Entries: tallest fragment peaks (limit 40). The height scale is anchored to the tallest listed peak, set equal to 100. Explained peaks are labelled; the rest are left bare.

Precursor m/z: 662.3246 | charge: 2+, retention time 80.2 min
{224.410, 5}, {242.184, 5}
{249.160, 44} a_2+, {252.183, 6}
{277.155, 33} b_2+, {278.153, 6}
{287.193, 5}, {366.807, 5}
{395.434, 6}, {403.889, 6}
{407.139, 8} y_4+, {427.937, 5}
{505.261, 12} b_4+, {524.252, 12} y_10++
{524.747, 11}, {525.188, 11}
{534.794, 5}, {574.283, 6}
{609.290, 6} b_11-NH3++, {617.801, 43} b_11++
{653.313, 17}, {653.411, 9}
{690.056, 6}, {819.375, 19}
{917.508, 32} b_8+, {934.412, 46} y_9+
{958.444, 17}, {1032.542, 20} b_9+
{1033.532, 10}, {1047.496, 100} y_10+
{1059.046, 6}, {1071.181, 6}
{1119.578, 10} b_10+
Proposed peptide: YIIDNKGIDSDA
Certainty: near certain, 99%
Monoisotopic mass: 1322.6354 Da | Precursor error: -0.6 ppm | Matched intensity: 68% | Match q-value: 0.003 | Species: Homo sapiens | Order not fixed by the main ion series: Y1-I2, N5-I8

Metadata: The biological source of the sample is Homo sapiens. Sample details: material: peripheral blood mononuclear cells; clinical group: acute myeloid leukemia; extract: HLA-bound peptides (immunoprecipitation). The experiment did not involve protease digestion of the sample. The fragmentation method was CID.